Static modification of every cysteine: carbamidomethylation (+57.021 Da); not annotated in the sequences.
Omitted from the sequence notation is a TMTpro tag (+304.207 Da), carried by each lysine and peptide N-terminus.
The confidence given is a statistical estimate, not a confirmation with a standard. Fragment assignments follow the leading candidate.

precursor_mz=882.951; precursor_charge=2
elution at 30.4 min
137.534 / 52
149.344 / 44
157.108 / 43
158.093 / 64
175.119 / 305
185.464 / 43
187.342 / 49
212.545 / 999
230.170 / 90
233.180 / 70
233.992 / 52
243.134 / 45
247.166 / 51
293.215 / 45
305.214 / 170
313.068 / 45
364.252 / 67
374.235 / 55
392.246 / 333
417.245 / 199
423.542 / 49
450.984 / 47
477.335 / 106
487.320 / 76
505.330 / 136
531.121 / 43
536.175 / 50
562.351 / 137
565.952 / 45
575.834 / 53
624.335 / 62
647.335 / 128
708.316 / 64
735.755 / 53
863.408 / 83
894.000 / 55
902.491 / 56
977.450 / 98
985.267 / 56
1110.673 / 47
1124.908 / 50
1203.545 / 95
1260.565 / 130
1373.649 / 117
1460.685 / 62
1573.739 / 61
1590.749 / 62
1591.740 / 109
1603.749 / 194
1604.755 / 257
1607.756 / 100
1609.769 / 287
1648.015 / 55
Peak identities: 175.12 -> y1; 417.25 -> y3; 647.34 -> y5; 863.41 -> y7; 977.45 -> y8; 1203.55 -> y10; 1260.57 -> y11; 1373.65 -> y12; 392.25 -> b1; 505.33 -> b2; 562.35 -> b3; 902.49 -> b6; 157.11 -> y1-H2O; 158.09 -> y1-NH3; 487.32 -> b2-H2O; 1573.74 -> b12-NH3; 364.25 -> a1; 477.34 -> a2; 305.21 -> tag ion
Possible sequences:
1. SLGPENSETELER (0.99)
Elemental formula: C67[13C]7H122N18[15N]2O29
Monoisotopic mass: 1763.8862 Da
Matched intensity: 41%
Bonds covered: 8 of 12
Protein match: Shootin-1 (Shtn1, A0MZ67)
Location: 467-479
Species: Rattus norvegicus
Stretches of unproven order: P4-E5, S7-E8, T9-E10, L11-E12

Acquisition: The sample comes from Rattus norvegicus. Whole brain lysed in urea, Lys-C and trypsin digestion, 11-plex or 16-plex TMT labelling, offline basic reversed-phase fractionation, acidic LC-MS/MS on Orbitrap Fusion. Protein cleavage by trypsin. MS instrument: Orbitrap Fusion | fragmentation: HCD.